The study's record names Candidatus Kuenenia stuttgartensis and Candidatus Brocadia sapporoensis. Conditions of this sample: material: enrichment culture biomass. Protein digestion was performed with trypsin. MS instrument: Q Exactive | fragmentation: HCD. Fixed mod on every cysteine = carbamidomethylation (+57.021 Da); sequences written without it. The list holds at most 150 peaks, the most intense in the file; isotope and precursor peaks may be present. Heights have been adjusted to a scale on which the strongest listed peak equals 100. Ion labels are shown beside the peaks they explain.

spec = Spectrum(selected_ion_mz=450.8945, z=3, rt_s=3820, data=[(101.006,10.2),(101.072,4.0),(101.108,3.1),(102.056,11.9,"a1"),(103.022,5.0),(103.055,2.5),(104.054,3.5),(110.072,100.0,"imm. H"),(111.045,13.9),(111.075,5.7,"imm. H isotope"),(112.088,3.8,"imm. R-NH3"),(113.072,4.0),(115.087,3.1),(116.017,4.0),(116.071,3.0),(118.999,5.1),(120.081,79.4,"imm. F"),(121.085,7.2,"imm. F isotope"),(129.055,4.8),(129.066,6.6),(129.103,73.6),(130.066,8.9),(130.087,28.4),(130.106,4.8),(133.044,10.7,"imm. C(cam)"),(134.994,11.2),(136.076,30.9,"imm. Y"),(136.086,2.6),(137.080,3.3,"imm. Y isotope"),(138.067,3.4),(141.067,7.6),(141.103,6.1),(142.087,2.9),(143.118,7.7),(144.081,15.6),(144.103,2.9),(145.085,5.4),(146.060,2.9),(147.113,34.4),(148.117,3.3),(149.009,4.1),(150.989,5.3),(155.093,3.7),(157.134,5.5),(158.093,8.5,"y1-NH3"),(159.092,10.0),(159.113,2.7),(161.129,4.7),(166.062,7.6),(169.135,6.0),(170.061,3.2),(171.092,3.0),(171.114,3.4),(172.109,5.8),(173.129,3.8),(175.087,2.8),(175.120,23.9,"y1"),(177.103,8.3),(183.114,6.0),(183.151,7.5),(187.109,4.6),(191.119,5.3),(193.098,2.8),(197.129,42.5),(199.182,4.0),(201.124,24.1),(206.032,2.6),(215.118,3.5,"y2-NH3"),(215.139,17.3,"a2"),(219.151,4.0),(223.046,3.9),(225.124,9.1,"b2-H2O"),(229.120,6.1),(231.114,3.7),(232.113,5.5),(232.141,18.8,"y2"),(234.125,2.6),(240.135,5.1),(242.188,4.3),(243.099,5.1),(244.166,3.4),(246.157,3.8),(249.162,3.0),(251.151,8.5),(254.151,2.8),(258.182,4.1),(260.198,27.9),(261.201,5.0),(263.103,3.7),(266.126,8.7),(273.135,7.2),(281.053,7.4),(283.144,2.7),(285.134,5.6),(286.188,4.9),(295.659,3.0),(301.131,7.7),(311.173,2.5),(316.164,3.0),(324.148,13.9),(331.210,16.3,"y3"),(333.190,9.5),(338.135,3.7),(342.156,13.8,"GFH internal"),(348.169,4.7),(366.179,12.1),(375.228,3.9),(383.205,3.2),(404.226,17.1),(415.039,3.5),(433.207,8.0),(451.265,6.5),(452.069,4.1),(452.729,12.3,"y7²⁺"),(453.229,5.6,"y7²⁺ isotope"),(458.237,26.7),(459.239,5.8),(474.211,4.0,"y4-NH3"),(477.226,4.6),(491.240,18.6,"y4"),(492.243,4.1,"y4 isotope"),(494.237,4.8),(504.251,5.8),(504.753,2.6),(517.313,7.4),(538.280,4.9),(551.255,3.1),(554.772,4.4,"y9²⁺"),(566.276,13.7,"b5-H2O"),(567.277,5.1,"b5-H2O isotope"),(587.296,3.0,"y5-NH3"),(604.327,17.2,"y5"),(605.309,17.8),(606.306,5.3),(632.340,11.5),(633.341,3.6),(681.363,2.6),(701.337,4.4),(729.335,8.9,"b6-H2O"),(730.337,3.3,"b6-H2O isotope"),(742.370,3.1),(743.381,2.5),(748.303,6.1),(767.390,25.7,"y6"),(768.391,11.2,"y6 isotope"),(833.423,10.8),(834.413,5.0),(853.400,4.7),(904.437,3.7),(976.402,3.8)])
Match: ELGFHYLCVGR (0.99)
Modifications: only the fixed ones; Formula: C61H91N17O16S; Monoisotopic mass: 1349.6550 Da; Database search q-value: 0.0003; Source protein: UDP-glucose 6-dehydrogenase (tuaD, Q1Q302); Location: 422-432; Organism: Kuenenia stuttgartiensis